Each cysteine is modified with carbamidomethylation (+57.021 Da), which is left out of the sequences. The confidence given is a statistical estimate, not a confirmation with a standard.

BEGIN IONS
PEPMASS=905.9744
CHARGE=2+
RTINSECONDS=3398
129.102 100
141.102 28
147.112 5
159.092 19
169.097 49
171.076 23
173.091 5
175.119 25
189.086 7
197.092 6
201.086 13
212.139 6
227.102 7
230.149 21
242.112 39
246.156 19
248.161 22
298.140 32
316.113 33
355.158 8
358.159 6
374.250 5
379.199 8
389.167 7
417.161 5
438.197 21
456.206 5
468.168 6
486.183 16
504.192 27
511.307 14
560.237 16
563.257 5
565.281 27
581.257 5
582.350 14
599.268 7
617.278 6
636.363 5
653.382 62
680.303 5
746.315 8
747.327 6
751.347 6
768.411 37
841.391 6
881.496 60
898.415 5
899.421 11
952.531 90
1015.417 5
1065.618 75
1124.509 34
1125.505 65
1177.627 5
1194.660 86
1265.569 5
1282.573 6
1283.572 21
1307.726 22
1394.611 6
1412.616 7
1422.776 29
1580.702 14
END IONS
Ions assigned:
ion	m/z
b2-H2O	171.076
internal-TA	173.091
y1	175.119
b2	189.086
internal-AE	201.086
b3-H2O	242.112
y2	246.156
internal-AED	316.113
internal-EDI	358.159
y3	374.250
b4	389.167
internal-TAED	417.161
b5-H2O	486.183
b5	504.192
y4	511.307
y5	582.350
b6-H2O	599.268
b6	617.278
y6-NH3	636.363
y6	653.382
b7	746.315
y7	768.411
b8-H2O	841.391
y8	881.496
y9	952.531
y10	1065.618
y11-NH3	1177.627
y11	1194.660
y12	1307.726
y13	1422.776
Candidates, best first:
  STAEDIELALDAAHKAR: 90%
Formula: C76H127N23O28
Precursor error: +6.7 ppm
Protein match: Aldehyde dehydrogenase (SAMN04488557_0394, A0A1I7MV16)
Location: 53-69
Neutral mass: 1809.934 Da
Residues the ladder does not order: S1-T2, A3-E4

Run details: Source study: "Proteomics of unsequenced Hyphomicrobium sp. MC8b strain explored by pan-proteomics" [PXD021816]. Sample origin: Hyphomicrobium sp. MC8b. Sample details: strain: MC8b; material: cells; medium: mineral minimal medium; time: exponential phase; genome: PRJEB40967. Digestion protease: trypsin. Which instrument? Q Exactive HF.